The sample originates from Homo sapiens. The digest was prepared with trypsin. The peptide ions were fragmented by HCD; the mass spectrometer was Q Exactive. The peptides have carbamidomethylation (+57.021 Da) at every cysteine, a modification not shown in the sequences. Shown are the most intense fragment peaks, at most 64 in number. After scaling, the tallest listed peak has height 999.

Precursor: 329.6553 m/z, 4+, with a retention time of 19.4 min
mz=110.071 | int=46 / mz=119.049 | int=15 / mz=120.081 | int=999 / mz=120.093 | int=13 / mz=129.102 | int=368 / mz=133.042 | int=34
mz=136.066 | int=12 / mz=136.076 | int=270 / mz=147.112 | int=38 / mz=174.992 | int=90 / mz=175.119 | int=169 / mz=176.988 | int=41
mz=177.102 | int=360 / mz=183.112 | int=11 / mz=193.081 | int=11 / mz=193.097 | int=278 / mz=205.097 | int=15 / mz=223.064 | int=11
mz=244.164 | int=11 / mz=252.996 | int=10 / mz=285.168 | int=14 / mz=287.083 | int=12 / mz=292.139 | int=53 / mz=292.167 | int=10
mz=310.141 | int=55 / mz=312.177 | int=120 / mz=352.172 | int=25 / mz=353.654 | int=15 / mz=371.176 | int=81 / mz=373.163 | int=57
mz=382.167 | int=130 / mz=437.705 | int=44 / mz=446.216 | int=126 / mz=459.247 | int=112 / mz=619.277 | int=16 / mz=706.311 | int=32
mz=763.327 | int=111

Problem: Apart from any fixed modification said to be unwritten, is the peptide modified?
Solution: None to report.

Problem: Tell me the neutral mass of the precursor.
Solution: 1314.592 Da, calculated as (m/z − 1.00728) × 4.

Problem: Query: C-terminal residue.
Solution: R, arginine.

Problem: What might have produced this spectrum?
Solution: GFGYKGSCFHR
Confidence in the match: very strong, 99%
Lower-ranked matches: none

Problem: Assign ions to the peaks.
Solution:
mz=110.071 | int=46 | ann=H immonium / mz=119.049 | int=15 | ann=n/a / mz=120.081 | int=999 | ann=F immonium / mz=120.093 | int=13 | ann=n/a / mz=129.102 | int=368 | ann=n/a / mz=133.042 | int=34 | ann=C(cam) immonium
mz=136.066 | int=12 | ann=n/a / mz=136.076 | int=270 | ann=Y immonium / mz=147.112 | int=38 | ann=n/a / mz=174.992 | int=90 | ann=n/a / mz=175.119 | int=169 | ann=y1 / mz=176.988 | int=41 | ann=n/a
mz=177.102 | int=360 | ann=a2 / mz=183.112 | int=11 | ann=n/a / mz=193.081 | int=11 | ann=n/a / mz=193.097 | int=278 | ann=n/a / mz=205.097 | int=15 | ann=b2 / mz=223.064 | int=11 | ann=n/a
mz=244.164 | int=11 | ann=n/a / mz=252.996 | int=10 | ann=n/a / mz=285.168 | int=14 | ann=n/a / mz=287.083 | int=12 | ann=n/a / mz=292.139 | int=53 | ann=n/a / mz=292.167 | int=10 | ann=int YK
mz=310.141 | int=55 | ann=y4++ / mz=312.177 | int=120 | ann=y2 / mz=352.172 | int=25 | ann=y8+++ / mz=353.654 | int=15 | ann=y5++ / mz=371.176 | int=81 | ann=y9+++ / mz=373.163 | int=57 | ann=y6-H2O++
mz=382.167 | int=130 | ann=y6++ / mz=437.705 | int=44 | ann=y7-NH3++ / mz=446.216 | int=126 | ann=y7++ / mz=459.247 | int=112 | ann=y3 / mz=619.277 | int=16 | ann=y4 / mz=706.311 | int=32 | ann=y5
mz=763.327 | int=111 | ann=y6

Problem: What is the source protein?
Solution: Peptidyl-prolyl cis-trans isomerase A (PPIA, P62937), residues 45 to 55.

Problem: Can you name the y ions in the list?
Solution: y1, y2, y3, y4, y5, y6, y7, y8 and y9.